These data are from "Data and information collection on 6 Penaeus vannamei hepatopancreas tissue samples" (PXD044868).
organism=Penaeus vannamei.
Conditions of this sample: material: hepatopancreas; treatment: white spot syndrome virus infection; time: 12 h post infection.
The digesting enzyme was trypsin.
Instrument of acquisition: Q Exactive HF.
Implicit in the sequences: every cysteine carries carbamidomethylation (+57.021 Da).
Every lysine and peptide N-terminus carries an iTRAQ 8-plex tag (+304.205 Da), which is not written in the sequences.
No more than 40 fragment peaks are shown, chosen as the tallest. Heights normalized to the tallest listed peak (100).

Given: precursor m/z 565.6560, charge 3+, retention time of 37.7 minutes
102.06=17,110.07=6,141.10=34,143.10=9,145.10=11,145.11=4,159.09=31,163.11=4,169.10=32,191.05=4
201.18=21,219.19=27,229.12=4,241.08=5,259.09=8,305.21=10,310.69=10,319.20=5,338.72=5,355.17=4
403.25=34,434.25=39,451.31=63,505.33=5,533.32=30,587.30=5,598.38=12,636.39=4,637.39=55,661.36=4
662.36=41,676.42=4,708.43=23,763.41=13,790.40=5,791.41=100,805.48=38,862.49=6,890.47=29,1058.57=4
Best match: EVEEVPAWK
Match probability: 99%
Modified residues: only the fixed ones | Theoretical neutral mass: 1693.9500 Da | Explained intensity: 82% | Backbone bonds with an ion: 8 of 8 | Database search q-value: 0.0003 | Protein match: Thioredoxin-related transmembrane protein 1 (C7M84_022700, A0A423U5X6) | Residues: 97-105 | Organism: Penaeus vannamei
What each peak is: imm E = 102.06, internal PA-CO = 141.10, imm W = 159.09, internal PA = 169.10, internal VE = 229.12, internal EE-H2O = 241.08, internal EE = 259.09, y2-NH3^2+ = 310.69, y2^2+ = 319.20, internal PAW = 355.17, y4^2+ = 403.25, b1 = 434.25, y1 = 451.31, a2 = 505.33, b2 = 533.32, y2 = 637.39, b3 = 662.36, y3 = 708.43, a4 = 763.41, b4 = 791.41, y4 = 805.48, b5 = 890.47, b7 = 1058.57